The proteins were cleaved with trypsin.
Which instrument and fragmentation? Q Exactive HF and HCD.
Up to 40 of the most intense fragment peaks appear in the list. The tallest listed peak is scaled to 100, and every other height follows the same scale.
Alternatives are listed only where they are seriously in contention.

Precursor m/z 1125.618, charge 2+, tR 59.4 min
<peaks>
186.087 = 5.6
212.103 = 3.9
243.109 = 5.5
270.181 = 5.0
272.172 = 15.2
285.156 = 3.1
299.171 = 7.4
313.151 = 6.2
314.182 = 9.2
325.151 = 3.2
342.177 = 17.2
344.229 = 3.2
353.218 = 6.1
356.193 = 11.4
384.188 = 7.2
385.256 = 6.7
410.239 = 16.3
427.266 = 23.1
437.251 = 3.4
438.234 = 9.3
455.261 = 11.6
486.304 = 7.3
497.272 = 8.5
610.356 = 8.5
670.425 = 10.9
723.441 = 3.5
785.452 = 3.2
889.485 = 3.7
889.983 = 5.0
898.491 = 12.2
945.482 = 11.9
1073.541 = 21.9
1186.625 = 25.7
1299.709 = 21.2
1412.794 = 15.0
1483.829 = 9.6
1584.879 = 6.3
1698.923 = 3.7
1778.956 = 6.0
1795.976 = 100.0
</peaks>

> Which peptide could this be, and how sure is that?
IGQGVPNTALLLQC[Carbamidomethyl]DALTLPR, 0.99

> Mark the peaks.
186.087 -> int. GQ | 212.103 -> int. PN | 243.109 -> int. GQG | 272.172 -> y2 | 285.156 -> int. QGV | 299.171 -> b3 | 313.151 -> int. PNT | 342.177 -> int. GQGV | 356.193 -> b4 | 384.188 -> int. PNTA | 385.256 -> y3 | 427.266 -> a5 | 437.251 -> b5-H2O | 438.234 -> b5-NH3 | 455.261 -> b5 | 486.304 -> y4 | 497.272 -> int. PNTAL | 610.356 -> int. PNTALL | 670.425 -> y6 | 785.452 -> y7 | 889.485 -> y16-H2O(2+) | 889.983 -> y16-NH3(2+) | 898.491 -> y16(2+) | 945.482 -> y8 | 1073.541 -> y9 | 1186.625 -> y10 | 1299.709 -> y11 | 1412.794 -> y12 | 1483.829 -> y13 | 1584.879 -> y14 | 1698.923 -> y15 | 1778.956 -> y16-NH3 | 1795.976 -> y16

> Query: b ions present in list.
b3, b4 and b5.

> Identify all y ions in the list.
y2, y3, y4, y6, y7, y8, y9, y10, y11, y12, y13, y14, y15 and y16.

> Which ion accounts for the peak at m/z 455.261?
The peak at m/z 455.261 is the ion b5, which here means the first 5 residues (IGQGV), charge 1+.